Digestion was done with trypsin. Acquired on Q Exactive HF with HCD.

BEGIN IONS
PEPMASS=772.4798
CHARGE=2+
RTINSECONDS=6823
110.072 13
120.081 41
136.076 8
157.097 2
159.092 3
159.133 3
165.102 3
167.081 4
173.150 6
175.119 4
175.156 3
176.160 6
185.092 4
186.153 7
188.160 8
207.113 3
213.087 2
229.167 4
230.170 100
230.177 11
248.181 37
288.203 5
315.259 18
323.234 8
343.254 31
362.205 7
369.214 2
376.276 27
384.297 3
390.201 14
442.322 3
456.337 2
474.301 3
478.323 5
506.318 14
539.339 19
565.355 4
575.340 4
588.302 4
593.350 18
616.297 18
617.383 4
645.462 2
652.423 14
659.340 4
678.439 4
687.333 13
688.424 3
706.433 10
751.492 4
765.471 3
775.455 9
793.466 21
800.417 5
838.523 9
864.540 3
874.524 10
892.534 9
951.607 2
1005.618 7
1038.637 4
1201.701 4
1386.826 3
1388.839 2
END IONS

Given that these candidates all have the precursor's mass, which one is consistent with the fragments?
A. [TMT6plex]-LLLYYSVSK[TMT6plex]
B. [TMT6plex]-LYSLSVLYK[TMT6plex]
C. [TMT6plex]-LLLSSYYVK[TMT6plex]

Best fit: B

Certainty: 99%
Annotation: 136.08: immonium Y; 230.17: intact tag; 315.26: a1; 343.25: b1; 376.28: y1; 478.32: a2; 506.32: b2; 539.34: y2; 565.36: a3; 575.34: b3-H2O; 593.35: b3; 652.42: y3; 678.44: a4; 688.42: b4-H2O; 706.43: b4; 751.49: y4; 765.47: a5; 775.46: b5-H2O; 793.47: b5; 838.52: y5; 864.54: a6; 874.52: b6-H2O; 892.53: b6; 951.61: y6; 1005.62: b7; 1038.64: y7; 1201.70: y8